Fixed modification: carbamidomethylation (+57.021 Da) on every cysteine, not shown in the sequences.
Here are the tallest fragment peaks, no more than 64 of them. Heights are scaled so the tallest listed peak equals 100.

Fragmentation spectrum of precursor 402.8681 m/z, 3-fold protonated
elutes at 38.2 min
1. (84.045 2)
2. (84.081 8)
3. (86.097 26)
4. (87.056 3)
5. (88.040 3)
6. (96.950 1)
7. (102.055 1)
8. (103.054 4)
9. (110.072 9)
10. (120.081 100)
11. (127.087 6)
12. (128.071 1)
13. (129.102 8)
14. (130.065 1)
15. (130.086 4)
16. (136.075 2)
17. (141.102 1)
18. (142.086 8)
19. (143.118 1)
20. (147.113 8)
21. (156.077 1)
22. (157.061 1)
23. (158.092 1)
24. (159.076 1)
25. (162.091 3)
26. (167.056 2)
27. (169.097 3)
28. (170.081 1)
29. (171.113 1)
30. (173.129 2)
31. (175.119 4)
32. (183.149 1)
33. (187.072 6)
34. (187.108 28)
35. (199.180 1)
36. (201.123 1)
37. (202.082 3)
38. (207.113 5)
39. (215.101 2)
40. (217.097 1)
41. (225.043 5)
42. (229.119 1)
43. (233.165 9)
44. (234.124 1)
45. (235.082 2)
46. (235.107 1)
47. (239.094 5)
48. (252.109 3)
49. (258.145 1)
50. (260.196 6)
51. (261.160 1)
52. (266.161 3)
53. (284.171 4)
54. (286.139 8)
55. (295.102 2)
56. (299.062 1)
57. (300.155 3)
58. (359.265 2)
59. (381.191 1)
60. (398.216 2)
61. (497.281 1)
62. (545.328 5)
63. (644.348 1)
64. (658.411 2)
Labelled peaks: y1 (147.113); y2 (284.171); y3 (398.216); y4 (497.281); y5 (644.348); b2 (215.101); y1-H2O (129.102); y1-NH3 (130.086); y2-H2O (266.161); y3-NH3 (381.191); a1 (88.040); a2 (187.108); internal SN (202.082); internal FS-CO (207.113); internal FS-H2O (217.097); internal FS (235.107); internal NH (252.109); imm. K-NH3 (84.081); imm. N (87.056); imm. H (110.072); imm. F (120.081)
Proposed peptide: DVFSNFVNHK
Reliability: very high
Modifications: none; Theoretical neutral mass: 1205.5829 Da; Precursor error: -0.4 ppm; Intensity explained: 59%; Cleavages seen: 6 of 9; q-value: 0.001; Observed mass: 1205.582 Da; Residues the ladder does not order: D1-V2, F3-N5

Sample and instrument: Proteins were cut into peptides with trypsin. Fragmentation mode: HCD.